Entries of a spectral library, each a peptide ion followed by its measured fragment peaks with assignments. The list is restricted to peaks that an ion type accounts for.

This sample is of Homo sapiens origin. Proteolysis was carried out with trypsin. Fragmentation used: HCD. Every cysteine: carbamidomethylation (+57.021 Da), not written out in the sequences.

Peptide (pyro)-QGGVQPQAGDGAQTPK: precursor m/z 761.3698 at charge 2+
pic 1069.525 / 100 "y11"
pic 955.439 / 4 "y10-NH3"
pic 844.416 / 31 "y9"
pic 773.385 / 23 "y8"
pic 601.332 / 11 "y6"
pic 590.293 / 6 "y12-H2O++"
pic 535.267 / 36 "y11++"
pic 526.754 / 5 "y11-NH3++"
pic 453.211 / 5 "b5"
pic 345.212 / 3 "y3"
pic 342.176 / 11 "internal GGVQ"
pic 325.150 / 33 "b4"
pic 297.155 / 64 "a4"
pic 244.166 / 10 "y2"
pic 226.119 / 11 "internal QP"
pic 147.113 / 2 "y1"
How sure: 0.99